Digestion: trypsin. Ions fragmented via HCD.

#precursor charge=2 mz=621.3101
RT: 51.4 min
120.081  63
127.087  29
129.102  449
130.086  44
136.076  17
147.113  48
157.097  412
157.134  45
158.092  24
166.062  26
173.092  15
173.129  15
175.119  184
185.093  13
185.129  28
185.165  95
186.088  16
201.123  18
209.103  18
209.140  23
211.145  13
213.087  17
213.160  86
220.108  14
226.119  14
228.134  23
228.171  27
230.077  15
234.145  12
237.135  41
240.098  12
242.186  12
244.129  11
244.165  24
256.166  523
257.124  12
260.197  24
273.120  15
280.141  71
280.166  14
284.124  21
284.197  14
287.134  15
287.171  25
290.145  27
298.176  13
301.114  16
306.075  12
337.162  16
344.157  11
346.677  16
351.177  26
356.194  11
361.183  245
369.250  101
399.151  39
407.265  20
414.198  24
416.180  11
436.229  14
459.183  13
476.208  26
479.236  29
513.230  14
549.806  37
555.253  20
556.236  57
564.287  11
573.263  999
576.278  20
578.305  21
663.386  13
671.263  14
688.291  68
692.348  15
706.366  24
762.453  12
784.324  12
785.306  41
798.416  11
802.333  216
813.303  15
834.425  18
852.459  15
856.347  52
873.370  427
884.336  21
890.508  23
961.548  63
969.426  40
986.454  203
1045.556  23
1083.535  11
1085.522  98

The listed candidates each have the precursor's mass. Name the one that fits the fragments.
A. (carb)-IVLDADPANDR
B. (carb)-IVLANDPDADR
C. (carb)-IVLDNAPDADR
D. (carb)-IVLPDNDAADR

B

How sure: firm
Fragment assignments:
175.12 → y1+
290.15 → y2+
361.18 → y3+
476.21 → y4+
573.26 → y5+
287.13 → y5++
688.29 → y6+
802.33 → y7+
873.37 → y8+
986.45 → y9+
1085.52 → y10+
157.10 → b1+
256.17 → b2+
369.25 → b3+
158.09 → y1-NH3+
273.12 → y2-NH3+
344.16 → y3-NH3+
459.18 → y4-NH3+
555.25 → y5-H2O+
556.24 → y5-NH3+
671.26 → y6-NH3+
784.32 → y7-H2O+
785.31 → y7-NH3+
856.35 → y8-NH3+
969.43 → y9-NH3+
129.10 → a1+
228.17 → a2+
157.13 → internal LA-CO
185.09 → internal DP-CO
185.13 → internal LA
185.17 → internal VL-CO
186.09 → internal AN
213.09 → internal DP
213.16 → internal VL
230.08 → internal ND
284.12 → internal PDA
284.20 → internal VLA
301.11 → internal AND
399.15 → internal DPDA
414.20 → internal LAND